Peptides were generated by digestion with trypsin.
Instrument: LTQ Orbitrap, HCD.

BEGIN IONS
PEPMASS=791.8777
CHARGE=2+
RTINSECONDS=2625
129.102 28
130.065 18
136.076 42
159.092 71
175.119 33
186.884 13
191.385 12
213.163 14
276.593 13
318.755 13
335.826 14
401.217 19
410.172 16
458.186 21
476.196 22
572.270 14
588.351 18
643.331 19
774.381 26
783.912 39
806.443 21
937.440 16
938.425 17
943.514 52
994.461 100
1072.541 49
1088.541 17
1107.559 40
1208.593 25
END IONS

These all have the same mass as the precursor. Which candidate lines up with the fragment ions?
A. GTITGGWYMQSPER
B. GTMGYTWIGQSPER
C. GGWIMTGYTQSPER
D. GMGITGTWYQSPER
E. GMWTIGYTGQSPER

Final answer: E, GMWTIGYTGQSPER. Per candidate, the matched b and y ions number 2 for A, 2 for B, 3 for C, 2 for D and 8 for E.

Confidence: 99%
Peaks accounted for:
  175.119 y1+
  401.217 y3+
  774.381 y7+
  937.440 y8+
  994.461 y9+
  1107.559 y10+
  1208.593 y11+
  476.196 b4+
  458.186 b4-H2O+
  136.076 imm. Y
  159.092 imm. W